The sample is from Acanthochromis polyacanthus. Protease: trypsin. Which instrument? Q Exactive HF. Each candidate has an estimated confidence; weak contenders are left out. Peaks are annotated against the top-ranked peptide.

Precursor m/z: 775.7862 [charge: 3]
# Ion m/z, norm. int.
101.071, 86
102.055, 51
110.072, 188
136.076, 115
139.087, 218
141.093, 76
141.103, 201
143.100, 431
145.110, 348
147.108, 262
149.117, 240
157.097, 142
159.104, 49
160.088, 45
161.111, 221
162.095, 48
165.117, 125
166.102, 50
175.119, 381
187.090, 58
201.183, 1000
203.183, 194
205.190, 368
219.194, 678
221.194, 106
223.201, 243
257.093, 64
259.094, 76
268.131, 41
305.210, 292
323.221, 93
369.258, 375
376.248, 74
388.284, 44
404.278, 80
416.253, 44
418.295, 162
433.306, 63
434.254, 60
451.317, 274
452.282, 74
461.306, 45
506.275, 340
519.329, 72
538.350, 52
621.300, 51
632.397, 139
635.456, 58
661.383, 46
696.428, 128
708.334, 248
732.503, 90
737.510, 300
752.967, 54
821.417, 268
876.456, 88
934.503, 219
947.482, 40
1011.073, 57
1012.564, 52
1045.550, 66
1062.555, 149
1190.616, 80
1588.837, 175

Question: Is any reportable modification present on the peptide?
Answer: Yes, list an iTRAQ 8-plex tag on the N-terminus and an iTRAQ 8-plex tag on K1.

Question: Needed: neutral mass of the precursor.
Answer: Subtract 1.00728 from the m/z and multiply the result by 3: 2324.337 Da.

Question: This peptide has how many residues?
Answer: It contains 15 residues.

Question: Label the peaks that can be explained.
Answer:
101.071 Imm-Q
175.119 y_1
305.210 tag ion
369.258 b_1++
461.306 b_3++
506.275 y_4
621.300 y_5
632.397 b_6++
696.428 b_7++
708.334 y_6
737.510 b_1
752.967 b_8++
821.417 y_7
934.503 y_8
1062.555 y_9
1190.616 y_10
1588.837 y_14

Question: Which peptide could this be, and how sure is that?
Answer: (itraq8)-K(itraq8)PSTLQQLISDTMVR (confidence 99%)

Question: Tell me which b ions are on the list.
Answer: b1, b3, b6, b7 and b8.